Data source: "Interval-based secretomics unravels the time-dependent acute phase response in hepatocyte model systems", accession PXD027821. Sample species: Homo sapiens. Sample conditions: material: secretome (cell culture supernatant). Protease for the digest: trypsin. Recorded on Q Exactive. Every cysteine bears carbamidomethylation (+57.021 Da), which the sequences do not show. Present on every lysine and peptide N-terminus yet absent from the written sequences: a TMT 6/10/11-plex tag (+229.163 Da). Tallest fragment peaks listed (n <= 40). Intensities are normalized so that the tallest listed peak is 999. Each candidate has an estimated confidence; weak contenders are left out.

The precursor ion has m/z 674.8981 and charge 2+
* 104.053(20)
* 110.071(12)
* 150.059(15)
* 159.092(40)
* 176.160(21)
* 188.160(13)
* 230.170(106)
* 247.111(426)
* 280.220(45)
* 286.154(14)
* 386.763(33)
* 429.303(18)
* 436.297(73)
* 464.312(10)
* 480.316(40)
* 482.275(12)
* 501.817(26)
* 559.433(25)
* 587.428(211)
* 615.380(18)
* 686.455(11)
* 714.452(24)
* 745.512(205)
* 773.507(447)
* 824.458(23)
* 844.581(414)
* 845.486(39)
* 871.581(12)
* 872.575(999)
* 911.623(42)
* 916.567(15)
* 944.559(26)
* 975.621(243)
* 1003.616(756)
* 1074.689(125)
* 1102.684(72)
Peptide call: KWVMVPM
Confidence in the match: 0.98
Mods: only the fixed ones
Chemical formula: C58[13C]8H107N11[15N]2O12S2
Calculated mass: 1347.7813 Da
Precursor error: +0.3 ppm
Backbone bonds with an ion: 6 of 6
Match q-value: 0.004
Protein: Alpha-1-antichymotrypsin (SERPINA3, P01011)
Location: 237-243
Species: Homo sapiens
Specificity: one end was not made by the enzyme
Order not fixed by the main ion series: none
Fragment annotation:
150.059: y1
247.111: y2
587.428: b1
773.507: b2
872.575: b3
1003.616: b4
1102.684: b5
559.433: a1
745.512: a2
844.581: a3
975.621: a4
1074.689: a5
286.154: int(WV)
104.053: imm. M
159.092: imm. W
230.170: intact tag